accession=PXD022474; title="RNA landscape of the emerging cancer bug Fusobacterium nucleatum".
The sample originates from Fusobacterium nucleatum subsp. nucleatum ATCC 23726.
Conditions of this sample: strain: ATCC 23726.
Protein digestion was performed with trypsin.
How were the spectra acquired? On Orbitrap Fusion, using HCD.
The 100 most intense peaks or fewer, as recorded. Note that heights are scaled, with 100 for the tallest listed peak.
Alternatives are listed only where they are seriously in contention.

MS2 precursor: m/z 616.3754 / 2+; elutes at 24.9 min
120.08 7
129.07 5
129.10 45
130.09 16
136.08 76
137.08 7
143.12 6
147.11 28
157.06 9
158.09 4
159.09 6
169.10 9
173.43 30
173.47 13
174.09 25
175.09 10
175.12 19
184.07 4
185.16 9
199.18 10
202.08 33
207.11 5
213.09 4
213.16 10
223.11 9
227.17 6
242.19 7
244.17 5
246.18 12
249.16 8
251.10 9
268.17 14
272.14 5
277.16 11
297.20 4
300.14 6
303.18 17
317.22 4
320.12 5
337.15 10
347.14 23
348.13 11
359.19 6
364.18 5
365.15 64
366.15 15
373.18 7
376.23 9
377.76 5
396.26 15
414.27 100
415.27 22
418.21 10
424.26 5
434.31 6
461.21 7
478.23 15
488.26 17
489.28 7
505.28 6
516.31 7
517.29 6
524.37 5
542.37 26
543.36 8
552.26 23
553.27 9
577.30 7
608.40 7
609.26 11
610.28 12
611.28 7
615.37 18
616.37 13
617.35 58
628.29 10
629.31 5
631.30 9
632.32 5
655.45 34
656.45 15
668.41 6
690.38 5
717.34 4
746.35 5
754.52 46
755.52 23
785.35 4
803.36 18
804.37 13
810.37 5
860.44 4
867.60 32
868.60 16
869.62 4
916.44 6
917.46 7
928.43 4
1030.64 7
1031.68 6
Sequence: NSYLVIKPAVK, high
Molecular formula: C58H98N14O15
Calculated monoisotopic mass: 1230.7336 Da
Explained intensity: 62%
Backbone bonds with an ion: 9 of 10
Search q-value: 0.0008
Protein match: Large ribosomal subunit protein uL3 (rplC, Q8RIF5)
Residues: 197-207
Organism: Fusobacterium nucleatum
Neutral mass: 1230.736 Da
Assignments: {"129.10": "y1-H2O", "130.09": "y1-NH3", "136.08": "immonium Y", "137.08": "immonium Y 13C", "147.11": "y1", "169.10": "int(PA)", "174.09": "a2", "184.07": "b2-H2O", "185.16": "int(LV-CO)", "202.08": "b2", "213.16": "int(LV)", "223.11": "int(SY-CO)", "242.19": "int(IK)", "246.18": "y2", "249.16": "int(YL-CO)", "251.10": "int(SY)", "268.17": "int(PAV)", "277.16": "int(YL)", "297.20": "int(KPA)", "317.22": "y3", "337.15": "a3", "347.14": "b3-H2O", "348.13": "b3-NH3", "365.15": "b3", "366.15": "b3 13C", "376.23": "int(YLV)", "377.76": "y7 2+", "396.26": "y4-H2O", "414.27": "y4", "415.27": "y4 13C", "434.31": "y8 2+", "461.21": "b4-NH3", "478.23": "b4", "542.37": "y5", "577.30": "b5", "616.37": "parent 2+", "655.45": "y6", "656.45": "y6 13C", "690.38": "b6", "754.52": "y7", "755.52": "y7 13C", "867.60": "y8", "868.60": "y8 13C"}